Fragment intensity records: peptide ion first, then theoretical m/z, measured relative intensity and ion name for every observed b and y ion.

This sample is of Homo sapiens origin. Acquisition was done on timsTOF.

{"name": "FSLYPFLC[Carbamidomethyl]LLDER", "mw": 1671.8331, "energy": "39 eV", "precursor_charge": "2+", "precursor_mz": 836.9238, "mz": [235.108,304.162,348.192,419.188,511.255,532.273,608.308,645.357,805.387,868.460,918.471,1065.540,1162.593,1254.659,1325.656], "y": [100,89,63,74,97,34,67,81,45,44,62,65,89,62,38], "label": ["b2","y2","b3","y3","b4","y4","b5","y5","y6","b7","y7","y8","y9","b10","y10"]}

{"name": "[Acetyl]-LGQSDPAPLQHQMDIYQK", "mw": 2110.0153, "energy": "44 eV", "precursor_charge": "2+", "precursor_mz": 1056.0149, "mz": [438.235,551.319,797.386,921.468,1568.789], "y": [74,67,33,100,32], "label": ["y3","y4","y6","b9","y13"]}

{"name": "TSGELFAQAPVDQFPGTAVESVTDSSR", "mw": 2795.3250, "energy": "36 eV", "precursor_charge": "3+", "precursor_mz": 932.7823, "mz": [349.183,375.151,464.210,488.235,490.238,565.258,635.304,653.318,664.326,706.341,726.852,751.358,834.399,848.395,880.401,905.436,946.455,979.469,981.974,1002.489,1046.003,1050.506,1081.522,1101.557,1151.554,1155.056,1208.575,1211.598,1216.584,1276.119,1305.628,1344.643,1452.697,1491.711,1645.786], "y": [21,32,9,22,39,49,46,100,48,34,49,39,42,71,40,67,34,22,67,31,17,71,16,16,14,28,16,18,20,20,35,21,24,26,19], "label": ["y3","b4","y4","b5","y9^2+","y5","b6","y13^2+","y6","b7","y14^2+","y7","b8","y16^2+","y8","b9","y18^2+","y9","y19^2+","b10","y20^2+","y10","y21^2+","b11","y11","y22^2+","y12","y23^2+","b12","y24^2+","y13","b13","y14","b14","b16"]}

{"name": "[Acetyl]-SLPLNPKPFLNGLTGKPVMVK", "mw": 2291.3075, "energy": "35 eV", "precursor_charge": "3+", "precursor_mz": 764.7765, "mz": [340.187,430.257,453.271,486.799,515.310,567.314,572.331,573.343,575.337,632.358,660.869,750.934,758.459,767.935,814.981,859.507,860.493,863.508,920.529,972.591,977.071,1025.598,1029.613,1036.583,1143.655,1149.667,1256.740,1500.861], "y": [36,55,48,61,59,35,37,30,28,51,39,38,41,18,25,35,34,100,45,19,43,30,27,17,28,21,12,44], "label": ["b3","y8^2+","b4","y9^2+","y10^2+","b5","y11^2+","y5","b10^2+","b11^2+","b12^2+","y14^2+","y7","b14^2+","y15^2+","y8","b16^2+","y16^2+","y17^2+","y9","y18^2+","y19^2+","y10","b9","y11","b10","y12","y14"]}

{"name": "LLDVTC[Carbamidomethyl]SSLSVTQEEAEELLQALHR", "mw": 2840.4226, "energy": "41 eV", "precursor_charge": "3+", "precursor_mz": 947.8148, "mz": [342.202,425.262,425.767,441.271,490.288,496.299,542.318,590.328,624.358,702.349,737.442,789.381,833.923,876.413,883.458,926.974,979.568,983.516,989.497,1027.032,1070.548,1076.529,1150.563,1175.598,1179.648,1201.087,1250.621,1308.135,1437.733], "y": [100,55,64,86,83,40,54,51,46,69,59,33,77,40,92,82,47,76,32,80,33,20,50,63,63,71,41,35,53], "label": ["b3","y3","y7^2+","b4","y8^2+","y4","b5","y10^2+","y5","b6","y6","b7","y14^2+","b8","y15^2+","y16^2+","y8","y17^2+","b9","y18^2+","y19^2+","b10","y20^2+","b11","y10","y21^2+","y22^2+","y23^2+","y12"]}

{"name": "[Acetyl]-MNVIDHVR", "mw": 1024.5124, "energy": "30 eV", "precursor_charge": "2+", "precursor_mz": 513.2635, "mz": [274.187,288.101,387.170,411.246,500.254,526.273,639.357,738.426,752.340,851.408,852.469], "y": [12,10,11,15,6,72,100,12,12,7,54], "label": ["y2","b2","b3","y3","b4","y4","y5","y6","b6","b7","y7"]}

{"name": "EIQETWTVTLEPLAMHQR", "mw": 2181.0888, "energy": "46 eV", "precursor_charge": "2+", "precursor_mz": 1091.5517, "mz": [440.236,852.451,981.493,987.478,1094.578], "y": [95,80,48,49,100], "label": ["y3","y7","y8","b8","y9"]}

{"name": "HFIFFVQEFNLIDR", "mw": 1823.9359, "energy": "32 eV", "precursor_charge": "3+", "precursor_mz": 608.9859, "mz": [285.135,290.146,315.682,389.216,398.219,403.230,460.245,516.314,545.287,630.357,655.322,692.355,777.425,791.424,906.468,919.482,1034.526,1048.525,1195.594], "y": [44,22,79,71,50,55,44,68,54,36,62,51,100,67,82,42,38,71,26], "label": ["b2","y2","y5^2+","y6^2+","b3","y3","b7^2+","y4","b4","y5","b10^2+","b5","y6","b6","y7","b7","y8","b8","b9"]}

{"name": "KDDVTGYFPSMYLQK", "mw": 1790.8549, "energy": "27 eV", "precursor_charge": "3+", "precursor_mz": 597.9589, "mz": [244.129,275.171,359.156,388.255,433.726,463.716,507.260,512.243,551.319,555.759,559.272,616.294,617.302,682.359,702.811,769.391,779.357,823.382,866.444,926.425,1013.512,1110.510,1241.551], "y": [11,10,12,8,100,8,13,14,14,6,12,32,12,5,16,17,82,8,51,26,7,5,8], "label": ["b2","y2","b3","y3","y7^2+","b8^2+","y8^2+","b9^2+","y4","b10^2+","b5","b6","y10^2+","y5","b12^2+","y6","b7","b14^2+","y7","b8","y8","b10","b11"]}